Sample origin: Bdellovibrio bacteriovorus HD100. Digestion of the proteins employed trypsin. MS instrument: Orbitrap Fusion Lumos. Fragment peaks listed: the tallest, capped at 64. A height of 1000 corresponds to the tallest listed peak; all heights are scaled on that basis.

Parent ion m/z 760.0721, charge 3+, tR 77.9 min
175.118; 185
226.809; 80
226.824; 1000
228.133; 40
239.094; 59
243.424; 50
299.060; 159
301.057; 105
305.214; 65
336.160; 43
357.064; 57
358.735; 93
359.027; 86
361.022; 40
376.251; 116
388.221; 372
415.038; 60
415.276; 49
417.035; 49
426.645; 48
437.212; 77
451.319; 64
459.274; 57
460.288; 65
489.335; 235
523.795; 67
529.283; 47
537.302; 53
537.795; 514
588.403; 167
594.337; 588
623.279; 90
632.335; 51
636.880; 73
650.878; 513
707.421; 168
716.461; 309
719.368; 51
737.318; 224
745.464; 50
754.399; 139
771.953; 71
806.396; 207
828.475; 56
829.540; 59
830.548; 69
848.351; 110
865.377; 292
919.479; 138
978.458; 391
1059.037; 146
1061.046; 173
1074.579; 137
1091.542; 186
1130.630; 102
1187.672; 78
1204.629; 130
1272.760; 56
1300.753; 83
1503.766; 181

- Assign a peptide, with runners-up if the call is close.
  (tmtpro)-RAQDGLELLIQNGEFDR
Est. probability: 0.99

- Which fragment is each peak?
  y(1) 175.118
y(3) 437.212
y(5) 623.279
y(6) 737.318
y(7) 865.377
y(8) 978.458
y(9) 1091.542
y(10) 1204.629
y(13) 1503.766
b(4)(2+) 388.221
b(7) 1074.579
b(7)(2+) 537.795
b(8) 1187.672
b(8)(2+) 594.337
b(9) 1300.753
b(9)(2+) 650.878
b(10)(2+) 707.421
b(12)(2+) 828.475
y(7)-17 848.351
b(7)-17(2+) 529.283
a(9) 1272.760
prec-17(3+) 754.399
tag ion 305.214
Likely co-fragmented peptide: (tmtpro)-AIVQLEDGVQISSGDTLAR (3+), giving y(4) 460.288, b(2) 489.335, b(3) 588.403, y(6) 632.335, b(4) 716.461, y(7) 719.368, y(8) 806.396, b(5) 829.540, y(9) 919.479, b(8) 1130.630